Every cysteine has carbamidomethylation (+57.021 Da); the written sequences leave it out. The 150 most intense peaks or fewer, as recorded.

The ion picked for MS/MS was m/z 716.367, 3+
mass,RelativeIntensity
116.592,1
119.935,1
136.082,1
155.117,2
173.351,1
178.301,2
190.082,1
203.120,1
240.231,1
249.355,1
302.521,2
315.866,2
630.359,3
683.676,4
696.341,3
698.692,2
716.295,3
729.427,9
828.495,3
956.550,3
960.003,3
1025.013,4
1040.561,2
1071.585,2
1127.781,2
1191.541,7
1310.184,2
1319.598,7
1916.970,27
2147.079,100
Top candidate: VMGQALPELVDQVVEVVQR, carrying a calcium ion in place of two protons (+37.947 Da) at an undetermined site
Match confidence: 0.40
Competing matches: n/a
Assignments:
* 630.359 = y5
* 729.427 = y6
* 828.495 = y7
* 956.550 = y8
* 1071.585 = y9
* 1916.970 = y17
* 1191.541 = b11
* 1319.598 = b12
* 203.120 = a2
* 2147.079 = precursor

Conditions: Digestion protease: trypsin. Data were collected on Orbitrap Fusion Lumos. The software merged each recognised isotope cluster into one peak at charge 1.